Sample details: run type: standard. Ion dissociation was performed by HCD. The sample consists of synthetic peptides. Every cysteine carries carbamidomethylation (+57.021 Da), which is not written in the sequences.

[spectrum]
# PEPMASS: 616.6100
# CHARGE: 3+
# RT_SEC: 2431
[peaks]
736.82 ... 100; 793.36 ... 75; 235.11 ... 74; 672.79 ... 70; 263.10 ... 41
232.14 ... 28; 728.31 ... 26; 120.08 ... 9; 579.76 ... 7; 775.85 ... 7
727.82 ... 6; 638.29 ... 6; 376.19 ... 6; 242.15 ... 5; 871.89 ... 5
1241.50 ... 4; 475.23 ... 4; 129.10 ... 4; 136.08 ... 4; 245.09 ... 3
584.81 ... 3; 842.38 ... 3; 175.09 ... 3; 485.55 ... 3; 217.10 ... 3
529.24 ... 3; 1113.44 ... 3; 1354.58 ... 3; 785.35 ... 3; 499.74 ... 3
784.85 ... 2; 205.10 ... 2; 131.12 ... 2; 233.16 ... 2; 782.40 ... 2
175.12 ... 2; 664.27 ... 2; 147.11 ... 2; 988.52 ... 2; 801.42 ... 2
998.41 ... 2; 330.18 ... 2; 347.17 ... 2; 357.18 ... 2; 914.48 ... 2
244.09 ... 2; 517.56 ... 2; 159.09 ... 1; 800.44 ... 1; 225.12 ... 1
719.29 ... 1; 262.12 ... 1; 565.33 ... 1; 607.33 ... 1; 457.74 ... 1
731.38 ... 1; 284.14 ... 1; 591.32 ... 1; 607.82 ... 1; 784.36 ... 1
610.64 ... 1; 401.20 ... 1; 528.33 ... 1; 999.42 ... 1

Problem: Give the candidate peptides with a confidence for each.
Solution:
1) DFLQDACRGFYQDGR, almost certain, 99%

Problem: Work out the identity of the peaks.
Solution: 120.08 = immonium F | 136.08 = immonium Y | 175.12 = y_1 | 205.10 = internal GF | 232.14 = y_2 | 235.11 = a_2 | 242.15 = internal LQ | 244.09 = internal QD | 245.09 = b_2-H2O | 263.10 = b_2 | 347.17 = y_3 | 357.18 = internal LQD | 376.19 = b_3 | 475.23 = y_4 | 499.74 = y_8^2 | 529.24 = y_13^3 | 579.76 = y_9^2 | 638.29 = y_5 | 664.27 = y_11-NH3^2 | 672.79 = y_11^2 | 727.82 = y_12-H2O^2 | 728.31 = y_12-NH3^2 | 736.82 = y_12^2 | 784.36 = y_13-H2O^2 | 784.85 = y_13-NH3^2 | 785.35 = y_13-NH3^2+i | 793.36 = y_13^2 | 842.38 = y_7